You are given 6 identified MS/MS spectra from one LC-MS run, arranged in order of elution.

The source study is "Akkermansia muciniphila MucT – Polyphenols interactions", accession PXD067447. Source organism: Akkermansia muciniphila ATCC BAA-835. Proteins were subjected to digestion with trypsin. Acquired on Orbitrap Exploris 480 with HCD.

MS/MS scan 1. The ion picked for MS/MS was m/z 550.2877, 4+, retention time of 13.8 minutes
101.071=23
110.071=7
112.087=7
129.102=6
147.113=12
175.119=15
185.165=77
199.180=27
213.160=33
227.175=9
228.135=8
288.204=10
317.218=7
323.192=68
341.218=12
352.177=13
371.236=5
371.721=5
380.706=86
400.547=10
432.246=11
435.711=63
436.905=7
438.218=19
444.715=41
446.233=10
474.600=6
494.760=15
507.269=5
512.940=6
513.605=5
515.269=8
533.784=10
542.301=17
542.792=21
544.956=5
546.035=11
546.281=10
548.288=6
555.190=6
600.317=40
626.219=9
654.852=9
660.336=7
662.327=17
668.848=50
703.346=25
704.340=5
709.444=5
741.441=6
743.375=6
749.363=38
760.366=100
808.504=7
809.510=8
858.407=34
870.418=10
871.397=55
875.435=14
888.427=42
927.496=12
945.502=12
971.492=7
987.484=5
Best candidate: KRVSQMTRPDHISNMEIR (90%)
Monoisotopic mass: 2197.1208 Da | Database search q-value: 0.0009
Assigned peaks:
* 101.071 = imm(Q)
* 110.071 = imm(H)
* 112.087 = imm(R-NH3)
* 175.119 = y_1
* 288.204 = y_2
* 400.547 = b_10^3
* 446.233 = b_11^3
* 512.940 = b_13^3
* 546.035 = prec-NH3^4
* 546.281 = prec-NH3^4 13C
* 548.288 = y_4
* 600.317 = b_10^2
* 660.336 = b_11-NH3^2
* 662.327 = y_5
* 668.848 = b_11^2
* 749.363 = y_6

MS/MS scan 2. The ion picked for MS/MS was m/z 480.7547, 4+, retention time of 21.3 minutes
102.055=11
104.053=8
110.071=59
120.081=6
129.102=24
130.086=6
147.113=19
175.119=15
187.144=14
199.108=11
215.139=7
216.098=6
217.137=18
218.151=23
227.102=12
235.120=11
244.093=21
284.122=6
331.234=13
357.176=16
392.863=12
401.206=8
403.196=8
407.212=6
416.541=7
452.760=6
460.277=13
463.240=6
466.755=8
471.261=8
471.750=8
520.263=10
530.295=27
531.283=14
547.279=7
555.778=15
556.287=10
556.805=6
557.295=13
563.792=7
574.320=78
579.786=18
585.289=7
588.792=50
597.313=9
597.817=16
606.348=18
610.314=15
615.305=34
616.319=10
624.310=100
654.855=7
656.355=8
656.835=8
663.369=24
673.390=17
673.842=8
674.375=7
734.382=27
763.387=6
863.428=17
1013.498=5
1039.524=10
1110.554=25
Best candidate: HPDRKQAVEDAVNEIAK (99%)
Monoisotopic mass: 1918.9861 Da | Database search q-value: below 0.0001
Assigned peaks:
* 102.055 = imm(E)
* 110.071 = imm(H)
* 129.102 = y_1-H2O
* 130.086 = y_1-NH3
* 147.113 = y_1
* 216.098 = int(NE-CO)
* 218.151 = y_2
* 235.120 = b_2
* 244.093 = int(NE)
* 331.234 = y_3
* 357.176 = int(NEI)
* 392.863 = b_10^3
* 416.541 = b_11^3
* 460.277 = y_4
* 466.755 = b_8^2
* 531.283 = b_9^2
* 557.295 = y_5-NH3
* 574.320 = y_5
* 579.786 = b_10-H2O^2
* 588.792 = b_10^2
* 615.305 = b_11-H2O^2
* 624.310 = b_11^2
* 656.355 = y_6-NH3
* 673.390 = y_6
* 673.842 = b_12^2

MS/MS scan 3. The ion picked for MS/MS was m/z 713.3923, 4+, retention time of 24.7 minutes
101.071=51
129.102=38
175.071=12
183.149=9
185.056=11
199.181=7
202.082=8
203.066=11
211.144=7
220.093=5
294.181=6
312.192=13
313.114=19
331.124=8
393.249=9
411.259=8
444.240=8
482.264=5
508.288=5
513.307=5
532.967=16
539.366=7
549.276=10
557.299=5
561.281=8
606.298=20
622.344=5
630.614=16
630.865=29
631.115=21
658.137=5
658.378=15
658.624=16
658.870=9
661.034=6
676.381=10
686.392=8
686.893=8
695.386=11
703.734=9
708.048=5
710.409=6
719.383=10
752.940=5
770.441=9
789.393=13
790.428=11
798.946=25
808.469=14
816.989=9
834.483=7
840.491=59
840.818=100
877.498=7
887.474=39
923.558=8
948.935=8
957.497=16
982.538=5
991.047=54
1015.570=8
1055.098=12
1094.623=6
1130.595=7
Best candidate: DSQPLTVKPSSLPQKLDKPALGPNYR picked at isotope +1 (90%)
Monoisotopic mass: 2848.5447 Da
Assigned peaks:
* 101.071 = imm(Q)
* 175.071 = a_2
* 183.149 = int(PL-CO)
* 185.056 = b_2-H2O
* 203.066 = b_2
* 211.144 = int(PL)
* 294.181 = int(PLT-H2O)
* 312.192 = int(PLT)
* 313.114 = b_3-H2O
* 331.124 = b_3
* 411.259 = int(PLTV)
* 444.240 = y_8^2
* 482.264 = int(PSSLP)
* 508.288 = y_9^2
* 532.967 = y_14^3
* 549.276 = y_4
* 606.298 = y_5
* 622.344 = y_11^2
* 630.614 = y_23^4
* 630.865 = y_23^4 13C
* 631.115 = y_23^4 13C2
* 661.034 = y_18^3
* 686.392 = y_12^2
* 686.893 = y_12^2 13C
* 703.734 = y_19^3
* 719.383 = y_6
* 770.441 = y_21^3
* 790.428 = y_7
* 798.946 = y_14^2
* 840.491 = y_23^3
* 840.818 = y_23^3 13C
* 887.474 = y_8
* 982.538 = y_18-NH3^2
* 991.047 = y_18^2
* 1015.570 = y_9
* 1055.098 = y_19^2
* 1130.595 = y_10

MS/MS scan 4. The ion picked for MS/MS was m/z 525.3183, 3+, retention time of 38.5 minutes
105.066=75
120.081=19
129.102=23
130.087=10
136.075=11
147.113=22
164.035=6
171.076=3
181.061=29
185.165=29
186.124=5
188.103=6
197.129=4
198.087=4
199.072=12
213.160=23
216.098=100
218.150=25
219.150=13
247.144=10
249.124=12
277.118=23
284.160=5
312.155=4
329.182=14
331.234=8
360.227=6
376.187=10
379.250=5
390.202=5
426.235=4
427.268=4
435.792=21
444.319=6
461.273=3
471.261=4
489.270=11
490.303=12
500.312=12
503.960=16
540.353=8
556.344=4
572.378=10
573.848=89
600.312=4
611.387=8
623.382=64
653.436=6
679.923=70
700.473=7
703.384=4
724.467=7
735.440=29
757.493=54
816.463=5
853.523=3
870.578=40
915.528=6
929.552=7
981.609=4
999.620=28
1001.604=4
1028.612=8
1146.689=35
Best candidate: SQLVFELGKQLLAK (99%)
Monoisotopic mass: 1572.9239 Da | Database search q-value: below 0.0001
Assigned peaks:
* 120.081 = imm(F)
* 129.102 = y_1-H2O
* 130.087 = y_1-NH3
* 147.113 = y_1
* 185.165 = int(LV-CO)
* 186.124 = int(GK)
* 188.103 = a_2
* 198.087 = b_2-H2O
* 199.072 = b_2-NH3
* 213.160 = int(LV)
* 216.098 = b_2
* 218.150 = y_2
* 219.150 = int(VF-CO)
* 247.144 = int(VF)
* 249.124 = int(FE-CO)
* 277.118 = int(FE)
* 312.155 = b_3-NH3
* 329.182 = b_3
* 331.234 = y_3
* 360.227 = int(LVF)
* 376.187 = int(VFE)
* 379.250 = y_7^2
* 390.202 = int(FEL)
* 427.268 = int(LGKQ)
* 435.792 = y_8^2
* 444.319 = y_4
* 489.270 = int(LVFE)
* 500.312 = y_9^2
* 572.378 = y_5
* 573.848 = y_10^2
* 623.382 = y_11^2
* 679.923 = y_12^2
* 700.473 = y_6
* 735.440 = y_13-NH3^2
* 757.493 = y_7
* 870.578 = y_8
* 981.609 = y_9-H2O
* 999.620 = y_9
* 1146.689 = y_10

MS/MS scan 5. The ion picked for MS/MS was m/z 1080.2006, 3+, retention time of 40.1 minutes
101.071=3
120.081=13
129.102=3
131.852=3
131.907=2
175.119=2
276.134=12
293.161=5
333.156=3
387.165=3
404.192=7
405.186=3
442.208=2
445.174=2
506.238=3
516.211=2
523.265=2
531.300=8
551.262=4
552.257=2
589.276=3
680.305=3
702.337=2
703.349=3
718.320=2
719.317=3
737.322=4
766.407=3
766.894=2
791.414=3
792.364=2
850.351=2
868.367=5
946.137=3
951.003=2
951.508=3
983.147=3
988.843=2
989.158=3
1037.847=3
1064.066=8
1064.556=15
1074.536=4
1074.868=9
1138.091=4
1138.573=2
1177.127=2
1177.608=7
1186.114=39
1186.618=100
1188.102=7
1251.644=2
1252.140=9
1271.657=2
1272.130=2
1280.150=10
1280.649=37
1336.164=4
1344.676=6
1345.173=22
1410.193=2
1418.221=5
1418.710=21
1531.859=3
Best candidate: AGFQFEGMPFPEQLKKVQAAMAEGDERAR (90%)
Monoisotopic mass: 3237.5699 Da | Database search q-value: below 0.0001
Assigned peaks:
* 101.071 = a_2
* 120.081 = imm(F)
* 175.119 = y_1
* 276.134 = b_3
* 333.156 = int(GFQ)
* 387.165 = b_4-NH3
* 404.192 = b_4
* 523.265 = a_5
* 531.300 = y_4
* 551.262 = b_5
* 680.305 = b_6
* 702.337 = y_13^2
* 703.349 = y_6
* 719.317 = b_7-H2O
* 737.322 = b_7
* 850.351 = b_8-H2O
* 868.367 = b_8
* 951.003 = y_17^2
* 951.508 = y_17^2 13C
* 1064.066 = y_19^2
* 1074.536 = prec-NH3^3
* 1074.868 = prec-NH3^3 13C
* 1177.608 = y_21-NH3^2
* 1186.114 = y_21^2
* 1186.618 = y_21^2 13C
* 1251.644 = y_22^2
* 1280.150 = y_23^2
* 1336.164 = y_24-NH3^2
* 1344.676 = y_24^2
* 1418.221 = y_25^2

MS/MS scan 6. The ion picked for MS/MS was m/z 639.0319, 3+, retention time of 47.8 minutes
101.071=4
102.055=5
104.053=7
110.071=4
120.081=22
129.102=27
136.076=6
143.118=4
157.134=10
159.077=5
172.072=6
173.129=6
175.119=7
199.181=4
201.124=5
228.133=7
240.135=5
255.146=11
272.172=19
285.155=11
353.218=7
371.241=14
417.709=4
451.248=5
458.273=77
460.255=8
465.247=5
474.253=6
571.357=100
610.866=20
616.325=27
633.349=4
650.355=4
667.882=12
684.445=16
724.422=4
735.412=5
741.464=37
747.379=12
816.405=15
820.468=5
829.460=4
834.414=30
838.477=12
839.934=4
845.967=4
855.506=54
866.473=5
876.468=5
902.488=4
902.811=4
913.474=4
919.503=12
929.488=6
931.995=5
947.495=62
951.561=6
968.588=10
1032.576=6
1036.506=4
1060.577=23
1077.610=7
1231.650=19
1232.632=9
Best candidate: ASVDRAFSLLNGLLSVPR (99%)
Monoisotopic mass: 1914.0687 Da | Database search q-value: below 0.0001
Assigned peaks:
* 120.081 = imm(F)
* 159.077 = b_2
* 172.072 = int(NG)
* 173.129 = int(SL-CO)
* 175.119 = y_1
* 201.124 = int(SL)
* 228.133 = int(LN)
* 240.135 = b_3-H2O
* 255.146 = y_2-NH3
* 272.172 = y_2
* 285.155 = int(LNG)
* 371.241 = y_3
* 417.709 = b_8^2
* 458.273 = y_4
* 465.247 = b_9-H2O^2
* 474.253 = b_9^2
* 571.357 = y_5
* 616.325 = b_12^2
* 633.349 = prec-NH3^3
* 684.445 = y_6
* 741.464 = y_7
* 747.379 = b_7
* 816.405 = b_8-H2O
* 820.468 = y_15-H2O^2
* 834.414 = b_8
* 838.477 = y_8-NH3
* 855.506 = y_8
* 919.503 = a_9
* 929.488 = b_9-H2O
* 947.495 = b_9
* 951.561 = y_9-NH3
* 968.588 = y_9
* 1060.577 = b_10
* 1231.650 = b_12